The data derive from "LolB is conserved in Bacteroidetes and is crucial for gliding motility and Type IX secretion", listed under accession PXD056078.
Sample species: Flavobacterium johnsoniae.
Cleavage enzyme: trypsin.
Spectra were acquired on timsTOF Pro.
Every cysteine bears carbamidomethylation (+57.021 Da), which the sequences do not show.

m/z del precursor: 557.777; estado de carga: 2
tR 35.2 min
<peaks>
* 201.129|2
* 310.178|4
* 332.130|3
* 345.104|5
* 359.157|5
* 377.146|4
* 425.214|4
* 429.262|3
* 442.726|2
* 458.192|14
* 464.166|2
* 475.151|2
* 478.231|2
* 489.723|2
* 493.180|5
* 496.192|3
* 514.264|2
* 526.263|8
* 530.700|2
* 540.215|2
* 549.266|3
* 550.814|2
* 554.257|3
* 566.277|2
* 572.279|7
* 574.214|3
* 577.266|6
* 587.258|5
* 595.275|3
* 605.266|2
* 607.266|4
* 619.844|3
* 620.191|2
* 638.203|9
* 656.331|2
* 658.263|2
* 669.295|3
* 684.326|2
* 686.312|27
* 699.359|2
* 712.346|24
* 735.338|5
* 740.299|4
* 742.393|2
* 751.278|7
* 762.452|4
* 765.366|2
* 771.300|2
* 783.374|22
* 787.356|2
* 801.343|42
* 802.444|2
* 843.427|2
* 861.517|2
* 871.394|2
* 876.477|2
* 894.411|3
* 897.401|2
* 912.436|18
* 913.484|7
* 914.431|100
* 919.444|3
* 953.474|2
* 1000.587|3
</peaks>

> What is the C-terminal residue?
Lysine (K).

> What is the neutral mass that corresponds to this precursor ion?
By the relation M = (m/z − 1.00728) × 2, M is 1113.539 Da.

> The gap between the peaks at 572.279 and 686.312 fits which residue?
For a gap of 114.033, the match is asparagine (N), with residue mass 114.043.

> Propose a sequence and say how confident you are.
  SILDNDFYK	firm, 99%

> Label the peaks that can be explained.
914.431 y7, 801.343 y6, 686.312 y5, 458.192 internal LDND, 526.263 b5-NH3, 572.279 y4, 345.104 internal DND, 310.178 y2, 377.146 internal NDF, 669.295 y5-NH3, 554.257 y4-H2O, 549.266 prec-NH3++, 897.401 y7-NH3, 514.264 y8++, 540.215 internal NDFY, 787.356 b7-H2O

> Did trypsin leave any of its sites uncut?
There are none.